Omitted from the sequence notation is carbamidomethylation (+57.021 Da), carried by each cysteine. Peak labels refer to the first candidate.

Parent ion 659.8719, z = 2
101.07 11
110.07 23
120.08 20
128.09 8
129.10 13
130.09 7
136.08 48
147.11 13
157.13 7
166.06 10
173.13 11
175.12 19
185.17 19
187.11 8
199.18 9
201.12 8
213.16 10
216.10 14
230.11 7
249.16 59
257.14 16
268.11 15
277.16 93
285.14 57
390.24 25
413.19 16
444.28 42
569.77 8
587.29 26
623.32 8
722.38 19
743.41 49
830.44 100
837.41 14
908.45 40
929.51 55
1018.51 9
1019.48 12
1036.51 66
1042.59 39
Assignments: y1 +R 175.12 | y6 743.41 | y7 +S 830.44 | y8 +V 929.51 | y9 +L 1042.59 | b2 +LY 277.16 | b3 +L 390.24 | a2 249.16 | int. LV-CO 185.17 | int. VS 187.11 | int. LV 213.16 | imm(Q) 101.07 | imm(Y) 136.08
Suggested sequence: LYLVSPTEIQR
Match probability: 99%
Molecular formula: C60H99N15O18 | Share of listed intensity explained: 52% | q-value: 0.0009 | Neutral mass: 1317.729 Da | Stretches of unproven order: L1-Y2, P6-Q10

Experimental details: Conditions of this sample: organism: Gallus gallus; fraction: high-pH fraction 7. Proteolysis: trypsin. Acquisition: HCD on Q Exactive.